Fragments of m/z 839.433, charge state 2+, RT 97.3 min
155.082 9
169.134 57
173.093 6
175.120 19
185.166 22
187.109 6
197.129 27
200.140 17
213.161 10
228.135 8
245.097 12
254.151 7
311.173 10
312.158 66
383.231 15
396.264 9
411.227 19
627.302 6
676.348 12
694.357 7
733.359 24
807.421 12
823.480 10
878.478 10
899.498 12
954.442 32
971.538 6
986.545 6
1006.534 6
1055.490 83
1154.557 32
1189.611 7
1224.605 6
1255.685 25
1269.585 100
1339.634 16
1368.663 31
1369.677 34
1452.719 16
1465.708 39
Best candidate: VLPVN[Deamidated]VTDYC[Carbamidomethyl]Q[Deamidated]LVR
Estimated probability: 99%
PTMs: deamidation on N5, carbamidomethylation on C10 and deamidation on Q11; Molecular formula: C74H120N18O24S; Theoretical neutral mass: 1676.8444 Da; Explained intensity: 72%; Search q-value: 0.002; Observed mass: 1676.851 Da
Ions assigned: y10 = 1269.585, y8 = 1055.490, internal-PVN[Deamidated] = 312.158, internal-PV-28 = 169.134, y12 = 1465.708, y11 iso1 = 1369.677, y9 = 1154.557, y7 = 954.442, y11 = 1368.663, internal-PV = 197.129, y12(2+) = 733.359, a2 = 185.166, y1 = 175.120, internal-PVN[Deamidated]V = 411.227, y5 = 676.348, b2 = 213.161, internal-PVN[Deamidated]VTD = 627.302

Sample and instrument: The sample was prepared from Homo sapiens. Sample details: material: decellularized lung tissue. Proteolytic enzyme: trypsin. Recorded with HCD fragmentation (instrument: Orbitrap Fusion Lumos).